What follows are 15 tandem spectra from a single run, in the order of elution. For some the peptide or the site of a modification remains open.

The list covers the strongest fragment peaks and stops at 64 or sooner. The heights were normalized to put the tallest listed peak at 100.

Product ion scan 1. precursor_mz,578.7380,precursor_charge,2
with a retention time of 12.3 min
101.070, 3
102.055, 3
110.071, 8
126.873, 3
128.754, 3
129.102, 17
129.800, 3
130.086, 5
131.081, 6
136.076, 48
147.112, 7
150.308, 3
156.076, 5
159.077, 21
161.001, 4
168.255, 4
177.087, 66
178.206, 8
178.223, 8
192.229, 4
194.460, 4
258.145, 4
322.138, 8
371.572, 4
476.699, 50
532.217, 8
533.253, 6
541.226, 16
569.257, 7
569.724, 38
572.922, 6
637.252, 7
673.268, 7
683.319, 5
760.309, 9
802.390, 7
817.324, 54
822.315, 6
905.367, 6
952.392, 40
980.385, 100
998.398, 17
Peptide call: unknown

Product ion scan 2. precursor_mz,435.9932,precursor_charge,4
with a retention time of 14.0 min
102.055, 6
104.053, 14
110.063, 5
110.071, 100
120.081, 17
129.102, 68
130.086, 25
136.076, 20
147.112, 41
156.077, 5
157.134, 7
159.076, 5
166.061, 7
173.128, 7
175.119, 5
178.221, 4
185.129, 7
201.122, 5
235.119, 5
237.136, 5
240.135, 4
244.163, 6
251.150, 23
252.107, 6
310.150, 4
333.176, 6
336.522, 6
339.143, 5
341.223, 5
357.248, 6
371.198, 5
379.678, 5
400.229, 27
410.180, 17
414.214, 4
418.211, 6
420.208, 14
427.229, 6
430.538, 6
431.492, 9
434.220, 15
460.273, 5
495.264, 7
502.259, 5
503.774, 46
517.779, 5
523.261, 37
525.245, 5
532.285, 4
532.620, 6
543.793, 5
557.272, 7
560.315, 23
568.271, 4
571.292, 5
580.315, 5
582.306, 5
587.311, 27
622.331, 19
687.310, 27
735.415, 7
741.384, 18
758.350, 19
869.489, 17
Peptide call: no confident match

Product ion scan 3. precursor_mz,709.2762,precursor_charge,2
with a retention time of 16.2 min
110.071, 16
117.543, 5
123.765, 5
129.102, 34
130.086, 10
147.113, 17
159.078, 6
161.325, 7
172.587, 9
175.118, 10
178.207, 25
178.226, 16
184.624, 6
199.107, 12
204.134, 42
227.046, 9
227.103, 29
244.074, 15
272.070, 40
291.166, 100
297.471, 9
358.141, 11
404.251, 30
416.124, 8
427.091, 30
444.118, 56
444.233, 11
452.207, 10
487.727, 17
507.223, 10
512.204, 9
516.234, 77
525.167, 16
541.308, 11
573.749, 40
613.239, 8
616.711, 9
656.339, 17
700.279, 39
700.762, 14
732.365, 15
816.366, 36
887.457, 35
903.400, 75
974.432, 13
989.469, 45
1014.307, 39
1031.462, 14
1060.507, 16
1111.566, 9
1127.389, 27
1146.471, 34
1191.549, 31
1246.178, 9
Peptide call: none found

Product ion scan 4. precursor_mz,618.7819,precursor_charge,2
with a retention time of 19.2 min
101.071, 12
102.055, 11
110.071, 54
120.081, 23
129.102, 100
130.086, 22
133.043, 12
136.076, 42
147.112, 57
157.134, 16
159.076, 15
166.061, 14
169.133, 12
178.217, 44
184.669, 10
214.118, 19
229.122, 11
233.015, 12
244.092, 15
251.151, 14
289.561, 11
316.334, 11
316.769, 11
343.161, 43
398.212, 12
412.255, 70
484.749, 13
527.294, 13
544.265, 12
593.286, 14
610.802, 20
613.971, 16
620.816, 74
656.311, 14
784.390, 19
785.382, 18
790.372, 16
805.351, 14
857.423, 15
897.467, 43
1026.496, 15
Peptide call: unassigned

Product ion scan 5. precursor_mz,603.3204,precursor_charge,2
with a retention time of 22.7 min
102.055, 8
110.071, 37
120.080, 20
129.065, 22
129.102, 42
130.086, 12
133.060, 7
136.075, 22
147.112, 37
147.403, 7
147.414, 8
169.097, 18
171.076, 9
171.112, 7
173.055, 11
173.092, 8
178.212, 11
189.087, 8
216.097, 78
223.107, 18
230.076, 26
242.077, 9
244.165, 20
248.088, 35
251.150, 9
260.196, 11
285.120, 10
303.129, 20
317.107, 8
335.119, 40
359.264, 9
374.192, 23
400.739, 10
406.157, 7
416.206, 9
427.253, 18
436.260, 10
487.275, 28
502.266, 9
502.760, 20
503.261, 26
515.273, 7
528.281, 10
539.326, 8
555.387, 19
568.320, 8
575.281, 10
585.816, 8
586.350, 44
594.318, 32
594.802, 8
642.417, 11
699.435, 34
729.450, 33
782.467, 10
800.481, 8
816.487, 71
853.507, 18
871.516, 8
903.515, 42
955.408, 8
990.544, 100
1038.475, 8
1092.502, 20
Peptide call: TNSSSSSPVVLK (almost certain)
Explained intensity: 42%
Bond coverage: 9 of 11
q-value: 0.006
Residues the ladder does not order: T1-N2, P8-V9
Fragment annotation:
- y_1-H2O, 129.102
- y_1-NH3, 130.086
- y_1, 147.112
- b_2, 216.097
- y_2, 260.196
- b_3-H2O, 285.120
- b_3, 303.129
- y_3, 359.264
- y_5, 555.387
- prec-H2O++, 594.318
- prec-NH3++, 594.802
- y_6, 642.417
- y_7, 729.450
- y_8, 816.487
- y_9, 903.515
- y_10, 990.544

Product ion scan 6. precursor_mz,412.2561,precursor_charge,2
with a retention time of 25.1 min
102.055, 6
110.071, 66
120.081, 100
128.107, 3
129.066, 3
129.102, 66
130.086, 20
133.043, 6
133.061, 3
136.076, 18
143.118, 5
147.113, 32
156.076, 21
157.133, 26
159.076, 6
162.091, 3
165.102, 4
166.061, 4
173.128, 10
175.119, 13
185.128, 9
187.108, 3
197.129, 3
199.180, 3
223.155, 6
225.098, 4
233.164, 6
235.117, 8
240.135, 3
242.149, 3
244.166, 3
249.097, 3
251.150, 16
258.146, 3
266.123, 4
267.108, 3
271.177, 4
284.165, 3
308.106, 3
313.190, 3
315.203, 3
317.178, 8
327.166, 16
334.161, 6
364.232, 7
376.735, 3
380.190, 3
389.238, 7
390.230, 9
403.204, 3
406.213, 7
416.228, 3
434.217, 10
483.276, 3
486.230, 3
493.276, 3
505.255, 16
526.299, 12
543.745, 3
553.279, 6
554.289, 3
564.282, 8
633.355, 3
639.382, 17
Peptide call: no reliable match

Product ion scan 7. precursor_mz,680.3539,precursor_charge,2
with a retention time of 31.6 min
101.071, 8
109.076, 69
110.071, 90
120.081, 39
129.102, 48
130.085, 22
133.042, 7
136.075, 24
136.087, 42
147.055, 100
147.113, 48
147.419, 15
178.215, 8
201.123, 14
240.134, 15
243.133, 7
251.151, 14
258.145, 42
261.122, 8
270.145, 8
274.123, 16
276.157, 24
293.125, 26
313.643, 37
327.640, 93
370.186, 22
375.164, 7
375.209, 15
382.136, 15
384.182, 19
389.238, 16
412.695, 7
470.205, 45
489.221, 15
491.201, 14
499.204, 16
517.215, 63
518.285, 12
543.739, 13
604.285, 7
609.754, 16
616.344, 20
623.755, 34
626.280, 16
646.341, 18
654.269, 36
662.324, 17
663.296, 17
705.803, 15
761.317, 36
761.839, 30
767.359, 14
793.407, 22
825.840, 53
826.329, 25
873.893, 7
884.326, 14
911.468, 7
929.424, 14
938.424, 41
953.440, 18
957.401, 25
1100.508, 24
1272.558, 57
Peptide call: no confident match

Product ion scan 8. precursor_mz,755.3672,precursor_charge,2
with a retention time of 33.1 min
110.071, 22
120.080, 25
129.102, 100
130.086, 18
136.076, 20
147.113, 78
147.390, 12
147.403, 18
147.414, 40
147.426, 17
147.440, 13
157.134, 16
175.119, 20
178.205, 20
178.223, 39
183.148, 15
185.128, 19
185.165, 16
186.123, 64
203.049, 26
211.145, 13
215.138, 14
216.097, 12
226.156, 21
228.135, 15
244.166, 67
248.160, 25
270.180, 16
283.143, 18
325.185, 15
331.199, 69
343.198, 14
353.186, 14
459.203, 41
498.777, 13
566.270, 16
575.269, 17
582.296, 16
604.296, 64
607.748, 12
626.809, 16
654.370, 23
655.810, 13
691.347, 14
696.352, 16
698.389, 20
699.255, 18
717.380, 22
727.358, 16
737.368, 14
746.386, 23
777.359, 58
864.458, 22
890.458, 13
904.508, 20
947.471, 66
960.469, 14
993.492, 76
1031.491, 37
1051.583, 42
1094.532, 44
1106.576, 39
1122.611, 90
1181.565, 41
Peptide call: no reliable match

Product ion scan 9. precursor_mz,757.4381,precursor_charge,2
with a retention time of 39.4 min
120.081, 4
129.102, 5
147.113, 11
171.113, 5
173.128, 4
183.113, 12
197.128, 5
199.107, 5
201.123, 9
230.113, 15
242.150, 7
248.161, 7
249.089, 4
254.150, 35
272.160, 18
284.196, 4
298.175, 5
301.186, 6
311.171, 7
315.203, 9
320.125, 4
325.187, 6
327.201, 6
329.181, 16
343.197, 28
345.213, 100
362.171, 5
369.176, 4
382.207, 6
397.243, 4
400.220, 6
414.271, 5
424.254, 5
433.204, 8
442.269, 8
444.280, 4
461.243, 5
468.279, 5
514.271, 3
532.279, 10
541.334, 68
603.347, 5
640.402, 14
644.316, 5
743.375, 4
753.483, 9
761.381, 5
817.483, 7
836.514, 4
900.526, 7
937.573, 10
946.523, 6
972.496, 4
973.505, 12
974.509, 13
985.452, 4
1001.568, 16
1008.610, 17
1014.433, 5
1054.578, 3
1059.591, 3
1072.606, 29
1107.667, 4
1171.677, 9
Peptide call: no peptide assigned

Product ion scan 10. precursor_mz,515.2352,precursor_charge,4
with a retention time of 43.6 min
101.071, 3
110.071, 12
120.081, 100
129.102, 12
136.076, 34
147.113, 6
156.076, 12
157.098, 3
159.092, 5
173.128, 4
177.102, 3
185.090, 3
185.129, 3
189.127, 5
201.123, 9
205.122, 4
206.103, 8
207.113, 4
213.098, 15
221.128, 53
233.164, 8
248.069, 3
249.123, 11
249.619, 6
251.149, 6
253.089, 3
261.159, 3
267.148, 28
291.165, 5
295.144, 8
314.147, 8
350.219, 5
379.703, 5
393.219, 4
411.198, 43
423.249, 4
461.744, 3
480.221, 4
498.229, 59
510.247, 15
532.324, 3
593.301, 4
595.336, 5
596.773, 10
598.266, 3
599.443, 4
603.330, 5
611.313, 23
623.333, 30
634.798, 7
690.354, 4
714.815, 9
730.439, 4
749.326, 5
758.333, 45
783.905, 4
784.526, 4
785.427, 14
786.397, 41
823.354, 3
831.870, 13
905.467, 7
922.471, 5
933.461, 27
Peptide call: TFFFSC[Carbamidomethyl]WC[Carbamidomethyl]HPLFHGSK (highly likely)
Explained intensity: 52%
Bond coverage: 9 of 15
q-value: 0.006
Residues the ladder does not order: T1-F2, W7-C8, P10-H13, G14-S15
Fragment annotation:
- Imm-H, 110.071
- Imm-F, 120.081
- y_1-H2O, 129.102
- y_1, 147.113
- Imm-W, 159.092
- y_4-NH3++, 206.103
- a_2, 221.128
- int. LF-CO, 233.164
- int. SC[Carbamidomethyl], 248.069
- b_2, 249.123
- int. LF, 261.159
- int. FF-CO, 267.148
- y_3, 291.165
- int. FF, 295.144
- y_7++, 393.219
- y_4-NH3, 411.198
- y_8++, 461.744
- y_10++, 634.798
- y_11++, 714.815
- y_12-H2O++, 749.326
- y_12++, 758.333
- y_7, 785.427
- y_13-NH3++, 823.354
- y_13++, 831.870
- y_8-NH3, 905.467
- y_8, 922.471

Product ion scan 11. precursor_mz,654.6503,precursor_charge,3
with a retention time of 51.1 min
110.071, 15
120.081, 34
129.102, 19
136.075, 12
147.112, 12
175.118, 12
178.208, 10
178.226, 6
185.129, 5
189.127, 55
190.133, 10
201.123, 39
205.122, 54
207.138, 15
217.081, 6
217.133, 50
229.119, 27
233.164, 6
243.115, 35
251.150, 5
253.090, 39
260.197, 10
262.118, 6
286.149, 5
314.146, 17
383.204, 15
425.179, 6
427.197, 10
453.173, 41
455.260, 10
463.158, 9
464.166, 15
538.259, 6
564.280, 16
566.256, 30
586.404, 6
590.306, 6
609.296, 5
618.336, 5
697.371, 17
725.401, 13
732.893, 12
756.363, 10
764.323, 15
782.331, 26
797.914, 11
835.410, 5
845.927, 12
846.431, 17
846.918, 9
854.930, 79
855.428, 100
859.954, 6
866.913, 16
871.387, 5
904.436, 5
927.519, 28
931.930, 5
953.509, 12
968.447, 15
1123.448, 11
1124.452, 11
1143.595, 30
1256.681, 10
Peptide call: VEFNLKDFPDFSM[Oxidation]DLK isolated at M+1 (highly likely)
Explained intensity: 19%
Bond coverage: 8 of 15
Residues the ladder does not order: V1-E2, F3-D7, S12-D14
Fragment annotation:
- Imm-F, 120.081
- y_1-H2O, 129.102
- y_1, 147.112
- a_2, 201.123
- b_2, 229.119
- y_2, 260.197
- y_7-H2O++, 427.197
- y_5, 609.296
- y_6, 756.363
- b_7, 846.431
- y_14++, 866.913
- y_7, 871.387
- y_8-CH4SO, 904.436
- y_8, 968.447

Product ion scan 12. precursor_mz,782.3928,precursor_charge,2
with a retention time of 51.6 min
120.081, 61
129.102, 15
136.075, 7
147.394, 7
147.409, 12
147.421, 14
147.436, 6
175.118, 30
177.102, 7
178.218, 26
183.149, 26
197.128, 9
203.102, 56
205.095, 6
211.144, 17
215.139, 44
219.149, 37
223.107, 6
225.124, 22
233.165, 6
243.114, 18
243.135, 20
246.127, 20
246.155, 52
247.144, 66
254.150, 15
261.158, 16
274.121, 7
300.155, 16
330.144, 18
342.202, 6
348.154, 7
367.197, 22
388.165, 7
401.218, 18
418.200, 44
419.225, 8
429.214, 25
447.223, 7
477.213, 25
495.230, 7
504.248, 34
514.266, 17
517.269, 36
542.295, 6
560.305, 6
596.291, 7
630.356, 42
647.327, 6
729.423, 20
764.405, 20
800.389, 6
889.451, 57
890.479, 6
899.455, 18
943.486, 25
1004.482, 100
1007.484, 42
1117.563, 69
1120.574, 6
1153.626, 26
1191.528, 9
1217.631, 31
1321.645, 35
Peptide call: unassigned

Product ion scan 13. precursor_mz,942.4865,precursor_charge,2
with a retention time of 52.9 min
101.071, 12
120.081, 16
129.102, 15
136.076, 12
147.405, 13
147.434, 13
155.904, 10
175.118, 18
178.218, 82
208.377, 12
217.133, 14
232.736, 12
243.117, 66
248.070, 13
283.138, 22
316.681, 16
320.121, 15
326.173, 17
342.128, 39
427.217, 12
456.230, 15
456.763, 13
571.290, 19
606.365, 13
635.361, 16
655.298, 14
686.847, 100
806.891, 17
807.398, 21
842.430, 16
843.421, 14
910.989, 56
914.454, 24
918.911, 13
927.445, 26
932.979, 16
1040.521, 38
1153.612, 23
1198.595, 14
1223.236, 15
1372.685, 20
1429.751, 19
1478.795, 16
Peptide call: no confident match

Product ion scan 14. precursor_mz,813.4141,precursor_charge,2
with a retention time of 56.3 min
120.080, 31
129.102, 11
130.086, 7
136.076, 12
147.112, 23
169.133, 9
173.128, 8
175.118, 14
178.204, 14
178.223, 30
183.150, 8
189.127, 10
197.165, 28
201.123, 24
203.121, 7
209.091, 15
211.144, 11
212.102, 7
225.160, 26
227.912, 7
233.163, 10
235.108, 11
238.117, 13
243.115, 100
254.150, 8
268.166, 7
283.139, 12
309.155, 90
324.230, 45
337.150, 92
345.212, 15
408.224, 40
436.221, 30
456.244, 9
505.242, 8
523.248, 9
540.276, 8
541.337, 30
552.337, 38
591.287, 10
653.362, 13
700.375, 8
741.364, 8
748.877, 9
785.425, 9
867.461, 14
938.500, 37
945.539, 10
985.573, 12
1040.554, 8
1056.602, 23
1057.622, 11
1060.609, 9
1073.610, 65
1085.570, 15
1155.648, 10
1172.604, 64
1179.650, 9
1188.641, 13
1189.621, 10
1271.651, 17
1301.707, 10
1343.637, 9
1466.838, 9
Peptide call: no reliable match

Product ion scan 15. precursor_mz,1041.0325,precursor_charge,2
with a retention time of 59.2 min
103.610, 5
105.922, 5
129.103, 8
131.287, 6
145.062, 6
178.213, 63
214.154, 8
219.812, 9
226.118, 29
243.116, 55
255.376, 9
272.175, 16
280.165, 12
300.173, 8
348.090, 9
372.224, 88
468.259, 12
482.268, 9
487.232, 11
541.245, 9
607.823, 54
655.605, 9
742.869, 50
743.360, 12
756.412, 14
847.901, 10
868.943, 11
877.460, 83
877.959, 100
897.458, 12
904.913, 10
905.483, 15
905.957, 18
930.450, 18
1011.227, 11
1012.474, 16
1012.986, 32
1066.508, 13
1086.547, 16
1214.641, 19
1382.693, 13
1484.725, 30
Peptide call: unknown

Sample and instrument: Recorded for this sample: run type: standard; material: synthetic tryptic peptide pool. Acquired on Orbitrap Fusion ETD with HCD. Origin: chemical peptide synthesis.